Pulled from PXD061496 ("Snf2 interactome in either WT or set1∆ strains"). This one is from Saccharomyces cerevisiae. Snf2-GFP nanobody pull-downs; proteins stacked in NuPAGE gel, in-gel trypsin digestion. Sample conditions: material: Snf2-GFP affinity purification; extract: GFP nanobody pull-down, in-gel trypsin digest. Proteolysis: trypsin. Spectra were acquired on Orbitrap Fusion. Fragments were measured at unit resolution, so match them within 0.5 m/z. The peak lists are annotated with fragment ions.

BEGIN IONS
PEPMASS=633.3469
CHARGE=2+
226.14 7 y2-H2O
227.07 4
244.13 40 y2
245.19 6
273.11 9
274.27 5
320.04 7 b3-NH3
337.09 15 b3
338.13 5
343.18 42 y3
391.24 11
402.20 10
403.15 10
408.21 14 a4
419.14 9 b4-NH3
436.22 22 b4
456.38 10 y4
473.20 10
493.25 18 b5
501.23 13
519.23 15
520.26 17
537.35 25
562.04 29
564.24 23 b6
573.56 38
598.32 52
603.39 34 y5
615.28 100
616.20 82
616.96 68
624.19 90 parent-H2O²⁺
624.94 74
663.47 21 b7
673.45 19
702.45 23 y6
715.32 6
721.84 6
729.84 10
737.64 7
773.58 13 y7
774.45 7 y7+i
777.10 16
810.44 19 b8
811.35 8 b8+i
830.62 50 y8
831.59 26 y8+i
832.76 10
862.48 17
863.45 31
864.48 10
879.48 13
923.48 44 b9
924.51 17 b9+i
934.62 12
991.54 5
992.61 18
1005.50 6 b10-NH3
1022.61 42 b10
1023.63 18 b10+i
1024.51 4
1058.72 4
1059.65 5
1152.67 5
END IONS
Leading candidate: QGEVGAVFIVPK with a sodium ion in place of a proton (+21.982 Da) (unlocalised) 90%
Protein match: SWI/SNF global transcription activator complex subunit SWP82 (SWP82, P43554)
Position in protein: 21-32
Taxon: Saccharomyces cerevisiae